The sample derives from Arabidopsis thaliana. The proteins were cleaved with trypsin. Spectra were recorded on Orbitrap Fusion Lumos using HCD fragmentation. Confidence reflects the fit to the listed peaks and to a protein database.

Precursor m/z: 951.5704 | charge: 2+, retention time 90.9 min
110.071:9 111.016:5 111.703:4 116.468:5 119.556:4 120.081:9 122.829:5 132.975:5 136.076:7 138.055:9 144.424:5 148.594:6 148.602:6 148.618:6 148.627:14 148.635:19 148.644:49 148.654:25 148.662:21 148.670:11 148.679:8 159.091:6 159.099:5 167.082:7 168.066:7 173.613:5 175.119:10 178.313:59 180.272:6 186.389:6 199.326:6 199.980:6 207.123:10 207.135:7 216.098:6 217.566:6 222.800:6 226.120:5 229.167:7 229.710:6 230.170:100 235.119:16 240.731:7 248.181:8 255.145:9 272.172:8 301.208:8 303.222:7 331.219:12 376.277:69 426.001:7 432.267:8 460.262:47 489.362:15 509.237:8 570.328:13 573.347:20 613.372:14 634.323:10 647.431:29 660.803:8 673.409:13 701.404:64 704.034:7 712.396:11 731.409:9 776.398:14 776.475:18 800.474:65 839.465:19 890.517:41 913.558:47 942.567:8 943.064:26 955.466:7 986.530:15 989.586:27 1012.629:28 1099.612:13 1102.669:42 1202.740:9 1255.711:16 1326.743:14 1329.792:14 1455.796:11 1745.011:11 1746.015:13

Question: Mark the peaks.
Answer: y(1) +K[TMT6plex] 376.277, y(2) +L 489.362, y(4) +GT 647.431, y(5) +E 776.475, y(6) +N 890.517, y(7) +V 989.586, y(8) +L 1102.669, y(10) +QV 1329.792, b(1) +[TMT6plex]-T 331.219, b(2) +E 460.262, b(3) +L 573.347, b(4) +Q 701.404, b(5) +V 800.474, b(6) +L 913.558, b(7) +V 1012.629, b(9) +NE 1255.711, a(1) 303.222, a(2) 432.267, a(4) 673.409, parent-H2O++ 942.567, parent-NH3++ 943.064, whole tag 230.170

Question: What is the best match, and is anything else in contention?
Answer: [TMT6plex]-TELQVLVNEGTLK[TMT6plex] [99%]

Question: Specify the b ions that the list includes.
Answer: b1, b2, b3, b4, b5, b6, b7 and b9.

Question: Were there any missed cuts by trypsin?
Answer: Missed sites: 0.

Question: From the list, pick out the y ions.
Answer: y1, y2, y4, y5, y6, y7, y8 and y10.

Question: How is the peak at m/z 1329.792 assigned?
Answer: Assignment for m/z 1329.792: y(10), i.e. the last 10 residues (QVLVNEGTLK), charge 1+.